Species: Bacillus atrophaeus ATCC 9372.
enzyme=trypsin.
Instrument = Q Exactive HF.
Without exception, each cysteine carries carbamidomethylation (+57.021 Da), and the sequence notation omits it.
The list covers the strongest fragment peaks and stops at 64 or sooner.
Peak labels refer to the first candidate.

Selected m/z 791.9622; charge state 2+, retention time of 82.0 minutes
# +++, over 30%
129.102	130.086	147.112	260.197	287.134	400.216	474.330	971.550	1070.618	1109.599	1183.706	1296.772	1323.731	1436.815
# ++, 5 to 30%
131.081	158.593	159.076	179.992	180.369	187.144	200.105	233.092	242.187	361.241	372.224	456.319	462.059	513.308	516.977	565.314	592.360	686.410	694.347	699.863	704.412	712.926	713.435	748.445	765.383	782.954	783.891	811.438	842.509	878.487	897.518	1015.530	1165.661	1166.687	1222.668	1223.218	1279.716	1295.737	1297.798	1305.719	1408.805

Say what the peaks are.
y1 147.112, y2 260.197, y3 361.241, y4 474.330, y6 686.410, y7 842.509, y8 971.550, y9 1070.618, y10 1183.706, y10²⁺ 592.360, y11 1296.772, y12²⁺ 712.926, y13²⁺ 748.445, b2 159.076, b3 287.134, b4 400.216, b5 513.308, b8 897.518, b10 1109.599, b11 1222.668, b12 1323.731, b13 1436.815, y1-H2O 129.102, y1-NH3 130.086, y2-H2O 242.187, y4-H2O 456.319, y10-NH3 1166.687, y12-NH3²⁺ 704.412, b12-H2O 1305.719, a2 131.081, a4 372.224, a12 1295.737, p-H2O²⁺ 782.954

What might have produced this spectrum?
1. SAQLLVERPDLTIK (prob. 0.99)